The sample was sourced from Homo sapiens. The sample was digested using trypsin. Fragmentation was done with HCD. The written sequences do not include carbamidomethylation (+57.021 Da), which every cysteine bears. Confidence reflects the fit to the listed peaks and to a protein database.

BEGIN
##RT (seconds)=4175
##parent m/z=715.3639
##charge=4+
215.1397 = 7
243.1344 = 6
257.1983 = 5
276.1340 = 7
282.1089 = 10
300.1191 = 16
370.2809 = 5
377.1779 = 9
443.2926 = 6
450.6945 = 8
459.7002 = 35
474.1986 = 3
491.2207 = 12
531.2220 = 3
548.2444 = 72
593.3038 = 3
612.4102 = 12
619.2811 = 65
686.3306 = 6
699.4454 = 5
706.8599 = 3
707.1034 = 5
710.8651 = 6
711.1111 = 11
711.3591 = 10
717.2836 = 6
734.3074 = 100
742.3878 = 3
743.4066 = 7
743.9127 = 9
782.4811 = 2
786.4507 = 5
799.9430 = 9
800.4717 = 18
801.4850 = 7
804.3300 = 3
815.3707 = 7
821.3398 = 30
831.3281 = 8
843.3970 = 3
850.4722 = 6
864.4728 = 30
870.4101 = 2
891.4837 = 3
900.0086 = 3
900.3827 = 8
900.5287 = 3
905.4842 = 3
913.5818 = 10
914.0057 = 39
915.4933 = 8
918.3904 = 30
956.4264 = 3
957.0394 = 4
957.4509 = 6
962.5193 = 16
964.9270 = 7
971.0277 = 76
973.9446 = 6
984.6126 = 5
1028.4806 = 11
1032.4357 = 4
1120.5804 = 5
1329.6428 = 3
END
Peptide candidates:
1) KKIEISTIASNYHLEVNPSDAGNSDR (confidence 99%)
Monoisotopic mass: 2857.4206 Da; Precursor error: +2.1 ppm; Explained intensity: 83%; Bond coverage: 17 of 25; Species: Homo sapiens
Ion assignments: 215.14 is int. TI, 243.13 is int. IE, 257.20 is b2+, 282.11 is int. PSD-H2O, 300.12 is int. PSD, 370.28 is b3+, 377.18 is y3+, 450.69 is y9-H2O++, 459.70 is y9++, 474.20 is y4-NH3+, 491.22 is y4+, 531.22 is y5-NH3+, 548.24 is y5+, 612.41 is b5+, 619.28 is y6+, 699.45 is b6+, 710.87 is parent-H2O++++, 711.11 is parent-NH3++++, 711.36 is parent-NH3++++ isotope, 717.28 is y7-NH3+, 734.31 is y7+, 743.41 is b13++, 743.91 is b13++ isotope, 782.48 is b7-H2O+, 799.94 is b14++, 821.34 is y8+, 864.47 is b15++, 900.38 is y9-H2O+, 905.48 is b16-NH3++, 913.58 is b8+, 914.01 is b16++, 918.39 is y9+, 962.52 is b17-NH3++, 964.93 is y18-NH3++, 971.03 is b17++, 984.61 is b9+, 1032.44 is y10+, 1120.58 is b20++